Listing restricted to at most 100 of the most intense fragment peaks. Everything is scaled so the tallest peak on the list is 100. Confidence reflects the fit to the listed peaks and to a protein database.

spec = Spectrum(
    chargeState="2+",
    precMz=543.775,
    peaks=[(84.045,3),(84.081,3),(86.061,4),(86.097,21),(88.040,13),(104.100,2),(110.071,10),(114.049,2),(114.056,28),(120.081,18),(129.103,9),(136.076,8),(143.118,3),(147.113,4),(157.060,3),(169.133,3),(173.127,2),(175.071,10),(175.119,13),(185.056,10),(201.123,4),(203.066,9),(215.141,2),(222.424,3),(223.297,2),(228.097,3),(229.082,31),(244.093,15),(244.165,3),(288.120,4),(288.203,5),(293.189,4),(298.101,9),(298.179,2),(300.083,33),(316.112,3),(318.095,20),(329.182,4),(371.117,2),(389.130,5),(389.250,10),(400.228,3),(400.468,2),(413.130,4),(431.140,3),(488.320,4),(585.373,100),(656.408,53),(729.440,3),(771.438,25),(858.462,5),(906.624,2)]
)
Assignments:
a1: 86.061
imm. L/I: 86.097
imm. D: 88.040
b1: 114.056
int(VT-CO): 173.127
int(DS-CO): 175.071
y1: 175.119
int(DS-H2O): 185.056
int(VT): 201.123
int(DS): 203.066
int(TL): 215.141
b2: 229.082
a3: 288.120
y2: 288.203
y5^2+: 293.189
b3-H2O: 298.101
int(PVT): 298.179
int(DSD-H2O): 300.083
b3: 316.112
int(DSD): 318.095
int(DSDA): 389.130
y3: 389.250
b4-H2O: 413.130
b4: 431.140
y4: 488.320
y5: 585.373
y6: 656.408
y7: 771.438
y8: 858.462
Leading candidate: [+42.0106]-ADSDAPVTLR 0.99
PTMs: acetylation on the N-terminus | Intensity explained: 80% | Backbone bonds with an ion: 9 of 9 | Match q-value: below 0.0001 | Source protein: 40S ribosomal protein S24 (BJF96_g5231, A0A2J8E0P6) | Location: 2-11 | Protein's organism: Verticillium dahliae | Precursor neutral mass: 1085.535 Da

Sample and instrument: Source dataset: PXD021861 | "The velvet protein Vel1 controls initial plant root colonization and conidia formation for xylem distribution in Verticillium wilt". Organism: Verticillium dahliae JR2. Sample conditions: strain: JR2; material: mycelium; medium: potato dextrose medium; time: 72 h growth; extract: GFP-Trap affinity pull-down. Cleaved with trypsin. Instrument: Q Exactive HF. Peaks come from MaxQuant's processed lists, in which most multiply charged fragments are given as 1+.